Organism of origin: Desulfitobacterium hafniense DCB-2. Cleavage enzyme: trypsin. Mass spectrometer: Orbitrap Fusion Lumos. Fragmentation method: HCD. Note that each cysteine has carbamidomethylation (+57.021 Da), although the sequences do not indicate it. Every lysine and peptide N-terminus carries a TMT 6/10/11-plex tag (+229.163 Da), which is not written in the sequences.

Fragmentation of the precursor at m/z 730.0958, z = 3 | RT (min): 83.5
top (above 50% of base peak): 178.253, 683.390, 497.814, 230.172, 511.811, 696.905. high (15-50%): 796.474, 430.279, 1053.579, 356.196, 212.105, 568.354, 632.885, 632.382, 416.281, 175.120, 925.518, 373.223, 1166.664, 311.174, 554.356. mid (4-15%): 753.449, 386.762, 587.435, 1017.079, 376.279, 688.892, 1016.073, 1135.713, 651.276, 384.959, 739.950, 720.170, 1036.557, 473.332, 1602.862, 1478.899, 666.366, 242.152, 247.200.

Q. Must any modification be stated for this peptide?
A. No reportable modification.

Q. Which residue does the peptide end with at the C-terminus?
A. It is arginine (R).

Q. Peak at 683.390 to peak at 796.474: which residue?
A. Measured gap 113.084 versus residue mass 113.084: a match to leucine or isoleucine (L/I).

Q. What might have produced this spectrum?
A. KANSYLQELPNVPTR
Reliability: 99%

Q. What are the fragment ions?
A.
y(1): 175.120
y(3): 373.223
y(6): 683.390
y(7): 796.474
y(8): 925.518
y(9): 1053.579
y(10): 1166.664
b(1): 587.435
b(3)++: 386.762
b(4)++: 430.279
b(5)++: 511.811
b(6)++: 568.354
b(7)++: 632.382
b(8)++: 696.905
b(9)++: 753.449
y(3)-NH3: 356.196
y(6)-NH3: 666.366
y(9)-NH3: 1036.557
internal-PN: 212.105
internal-LQ: 242.152
internal-PNV: 311.174
whole tag: 230.172
b(7)++ iso1: 632.885

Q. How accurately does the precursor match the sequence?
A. The calculated m/z equals 730.0879; accordingly, the error equals +10.9 ppm.

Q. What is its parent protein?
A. Polyprenyl synthetase (Dhaf_3361, B8G2M9), residues 293 to 307.

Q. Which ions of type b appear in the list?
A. b1, b3, b4, b5, b6, b7, b8 and b9.